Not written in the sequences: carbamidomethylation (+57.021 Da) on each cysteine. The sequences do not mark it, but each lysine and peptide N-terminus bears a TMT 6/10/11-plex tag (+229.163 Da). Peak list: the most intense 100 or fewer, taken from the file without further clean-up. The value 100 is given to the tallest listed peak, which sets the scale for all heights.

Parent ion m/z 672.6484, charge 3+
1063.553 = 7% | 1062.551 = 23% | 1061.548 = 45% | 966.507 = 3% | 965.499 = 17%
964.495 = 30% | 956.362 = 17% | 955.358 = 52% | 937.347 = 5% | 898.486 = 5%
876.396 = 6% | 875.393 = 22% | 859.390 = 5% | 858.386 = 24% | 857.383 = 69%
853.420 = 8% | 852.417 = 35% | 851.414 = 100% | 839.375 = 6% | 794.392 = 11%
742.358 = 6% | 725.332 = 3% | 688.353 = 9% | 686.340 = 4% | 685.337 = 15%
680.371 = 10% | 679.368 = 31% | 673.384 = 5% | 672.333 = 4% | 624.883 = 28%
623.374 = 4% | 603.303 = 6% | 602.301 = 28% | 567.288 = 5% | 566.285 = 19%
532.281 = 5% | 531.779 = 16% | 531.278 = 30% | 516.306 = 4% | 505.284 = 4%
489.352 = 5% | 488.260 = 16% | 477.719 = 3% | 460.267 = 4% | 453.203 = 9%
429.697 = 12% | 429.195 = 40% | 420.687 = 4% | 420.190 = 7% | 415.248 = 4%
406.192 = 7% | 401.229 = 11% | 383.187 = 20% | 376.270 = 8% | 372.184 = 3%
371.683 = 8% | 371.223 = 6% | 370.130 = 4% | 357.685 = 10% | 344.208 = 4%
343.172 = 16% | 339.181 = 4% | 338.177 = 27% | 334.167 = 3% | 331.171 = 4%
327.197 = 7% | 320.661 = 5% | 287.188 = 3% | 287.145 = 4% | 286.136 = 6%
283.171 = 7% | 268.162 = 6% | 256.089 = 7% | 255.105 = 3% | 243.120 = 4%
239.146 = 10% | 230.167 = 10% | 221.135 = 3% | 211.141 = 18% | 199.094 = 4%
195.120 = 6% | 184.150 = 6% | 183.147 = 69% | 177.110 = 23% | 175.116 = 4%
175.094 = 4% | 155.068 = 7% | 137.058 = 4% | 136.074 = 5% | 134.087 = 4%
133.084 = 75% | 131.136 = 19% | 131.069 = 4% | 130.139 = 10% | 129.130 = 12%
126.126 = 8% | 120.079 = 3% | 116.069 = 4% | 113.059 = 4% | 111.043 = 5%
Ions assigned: y(2)+ +RY (338.177), y(3)+ +D (453.203), y(4)+ +I (566.285), y(5)+ +I (679.368), y(6)+ +D (794.392), y(7)+ +G (851.414), y(8)+ +L (964.495), y(9)+ +P (1061.548), y(9)++ (531.278), b(1)+ +G (287.188), b(2)+ +G (344.208), b(3)+ +G (401.229), b(4)+ +S (488.260), b(5)+ +N (602.301), b(8)+ +T[+79.9663]GD (955.358), b(6)-H3PO4+ (685.337), b(7)-H3PO4+ (742.358), b(8)-H3PO4+ (857.383), b(8)-H2O+ (937.347), a(4)+ (460.267), internal PL-CO (183.147), internal PL (211.141), internal PLG (268.162), internal LGD (286.136), internal GDPL (383.187), immonium Y (136.074), tag ion (230.167), reporter ion (126.126), reporter ion (129.130), reporter ion (130.139), reporter ion (131.136), internal PL-CO isotope (184.150), y(2)+ isotope (339.181), y(9)++ isotope (531.779), y(9)++ 2nd isotope (532.281), y(4)+ isotope (567.288), b(5)+ isotope (603.303), y(5)+ isotope (680.371), b(6)-H3PO4+ isotope (686.340), y(7)+ isotope (852.417), y(7)+ 2nd isotope (853.420), b(8)-H3PO4+ isotope (858.386), b(8)-H3PO4+ 2nd isotope (859.390), b(8)+ isotope (956.362), y(8)+ isotope (965.499), y(8)+ 2nd isotope (966.507), y(9)+ isotope (1062.551), y(9)+ 2nd isotope (1063.553)
Matches:
1. GGGSNT[+79.9663]GDPLGDIIDRY, 99%
Molecular formula: C79[13C]4H132N22[15N]O33P
Calculated mass: 2014.9200 Da
Precursor error: +1.7 ppm
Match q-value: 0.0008
Source protein: Mannose/fructose-specific phosphotransferase system component IIC (manY/levF, Q97TN1)
Residues: 252-268
Protein's organism: Clostridium acetobutylicum
Observed mass: 2014.923 Da

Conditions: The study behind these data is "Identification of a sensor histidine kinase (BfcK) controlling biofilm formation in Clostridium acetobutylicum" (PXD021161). Sample source (organism): Clostridium acetobutylicum. The sample: medium: P2 fermentation medium. The peptides result from digestion with trypsin. Instrument and fragmentation method: Q Exactive, HCD.